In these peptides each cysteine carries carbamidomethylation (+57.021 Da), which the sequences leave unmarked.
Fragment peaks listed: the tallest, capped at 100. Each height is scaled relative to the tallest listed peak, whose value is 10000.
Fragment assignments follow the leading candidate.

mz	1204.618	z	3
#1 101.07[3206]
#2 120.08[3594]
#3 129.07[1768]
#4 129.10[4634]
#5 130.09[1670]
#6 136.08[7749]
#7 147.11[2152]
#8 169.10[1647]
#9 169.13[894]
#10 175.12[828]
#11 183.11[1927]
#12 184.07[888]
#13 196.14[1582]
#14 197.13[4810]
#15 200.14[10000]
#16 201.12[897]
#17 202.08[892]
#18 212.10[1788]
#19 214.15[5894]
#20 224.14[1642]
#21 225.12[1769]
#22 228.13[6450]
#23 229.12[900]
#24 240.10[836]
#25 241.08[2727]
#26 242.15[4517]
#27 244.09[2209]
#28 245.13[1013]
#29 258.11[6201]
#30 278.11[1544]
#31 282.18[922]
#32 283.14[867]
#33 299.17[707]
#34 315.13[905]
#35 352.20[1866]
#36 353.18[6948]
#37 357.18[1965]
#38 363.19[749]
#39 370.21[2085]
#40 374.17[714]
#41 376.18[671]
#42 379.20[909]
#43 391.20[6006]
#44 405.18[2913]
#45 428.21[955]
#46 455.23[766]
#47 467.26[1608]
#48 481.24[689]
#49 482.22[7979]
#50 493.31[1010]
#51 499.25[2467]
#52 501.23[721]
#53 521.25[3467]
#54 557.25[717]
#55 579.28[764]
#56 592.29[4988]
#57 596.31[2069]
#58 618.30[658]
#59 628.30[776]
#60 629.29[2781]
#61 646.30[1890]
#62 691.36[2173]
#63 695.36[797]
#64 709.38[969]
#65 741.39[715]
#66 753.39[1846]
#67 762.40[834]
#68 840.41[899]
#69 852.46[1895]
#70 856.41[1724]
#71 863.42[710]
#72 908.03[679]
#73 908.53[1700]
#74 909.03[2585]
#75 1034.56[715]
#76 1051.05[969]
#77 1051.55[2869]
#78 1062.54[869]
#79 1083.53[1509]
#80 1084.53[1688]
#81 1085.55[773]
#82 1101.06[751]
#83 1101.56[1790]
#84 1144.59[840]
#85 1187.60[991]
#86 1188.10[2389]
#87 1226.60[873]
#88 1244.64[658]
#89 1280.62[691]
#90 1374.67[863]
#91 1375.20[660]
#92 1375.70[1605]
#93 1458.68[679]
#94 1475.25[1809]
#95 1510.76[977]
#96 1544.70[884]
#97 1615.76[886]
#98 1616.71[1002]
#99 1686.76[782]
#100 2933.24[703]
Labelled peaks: a2 at 200.14; immonium Y at 136.08; b2 at 228.13; b3 at 391.20; y6 at 592.29; y1-18 at 129.10; internal-AVA at 242.15; immonium F at 120.08; y5 at 521.25; internal-DFAA at 405.18; y20^2+ at 1051.55; y23^2+ at 1188.10; y7 at 691.36; y1 at 147.11; y28^2+ at 1475.25; y21^2+ M+1 at 1101.56; y1-17 at 130.09; b25^2+ M+1 at 1375.70; b14 at 1510.76; y22^2+ at 1144.59; y8 at 762.40; y21^2+ at 1101.06; y3 at 363.19; b3-17 at 374.17; b8 at 863.42; internal-AVAG at 299.17; b25^2+ at 1375.20; y24^2+ at 1244.64
Proposed peptide: NLYNSASINFLSSVPRPLLEDFAAQ(+0.98)TAVAGTSEK
Est. probability: 0.55

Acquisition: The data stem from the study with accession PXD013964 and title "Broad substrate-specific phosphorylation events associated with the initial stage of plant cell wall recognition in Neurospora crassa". Sampled organism(s): Neurospora crassa. Conditions of this sample: strain: FGSC 2489; genotype: wild type; medium: Vogel's salts, pre-grown on 2% sucrose; treatment: glucomannodextrins; dose: 2 mM; time: 2 minute. For digestion, trypsin was used. Spectrometer: Q Exactive.